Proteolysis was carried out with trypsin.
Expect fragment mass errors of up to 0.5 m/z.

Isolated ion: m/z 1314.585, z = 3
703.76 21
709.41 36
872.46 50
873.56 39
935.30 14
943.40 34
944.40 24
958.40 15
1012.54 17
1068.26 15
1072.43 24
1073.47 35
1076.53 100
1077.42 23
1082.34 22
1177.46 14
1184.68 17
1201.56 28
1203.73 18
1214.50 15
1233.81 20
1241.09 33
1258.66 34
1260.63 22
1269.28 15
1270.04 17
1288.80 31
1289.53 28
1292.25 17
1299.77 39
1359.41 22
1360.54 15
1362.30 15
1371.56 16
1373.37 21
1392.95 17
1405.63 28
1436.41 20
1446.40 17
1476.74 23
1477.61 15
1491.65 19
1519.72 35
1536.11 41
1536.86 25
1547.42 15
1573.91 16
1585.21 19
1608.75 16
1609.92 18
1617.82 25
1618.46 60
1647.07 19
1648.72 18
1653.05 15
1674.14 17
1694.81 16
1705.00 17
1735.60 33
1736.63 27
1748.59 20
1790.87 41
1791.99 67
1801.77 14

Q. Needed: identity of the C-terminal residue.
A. Arginine (R)

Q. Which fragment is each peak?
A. 709.41 -> y6 | 872.46 -> y7 | 935.30 -> b8 | 943.40 -> y8 | 1072.43 -> y9 | 1076.53 -> y19²⁺ | 1177.46 -> y21²⁺ | 1201.56 -> y10 | 1233.81 -> y22²⁺ | 1258.66 -> b11 | 1269.28 -> y23²⁺ | 1292.25 -> b23²⁺ | 1359.41 -> y12 | 1360.54 -> y12+i | 1362.30 -> b25-H2O²⁺ | 1371.56 -> b25²⁺ | 1405.63 -> b12 | 1476.74 -> b13 | 1477.61 -> b13+i | 1519.72 -> y13 | 1536.11 -> b28²⁺ | 1647.07 -> y29²⁺ | 1648.72 -> y14 | 1674.14 -> b30²⁺ | 1735.60 -> y15 | 1736.63 -> y15+i | 1790.87 -> b16

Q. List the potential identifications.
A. DMAAFNERPIIFALSNPTSMSEC[Carbamidomethyl]SAEEAYNFSEGR [0.99]

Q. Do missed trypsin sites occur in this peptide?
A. Missed cleavages: none.

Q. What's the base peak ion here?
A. m/z 1076.53 corresponds to y19²⁺, i.e. the last 19 residues (PTSMSECSAEEAYNFSEGR), charge 2+.

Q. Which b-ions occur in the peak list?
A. b8, b11, b12, b13, b16, b23, b25, b28 and b30.

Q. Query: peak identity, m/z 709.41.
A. At m/z 709.41 the ion is y6, which denotes the last 6 residues (NFSEGR), charge 1+.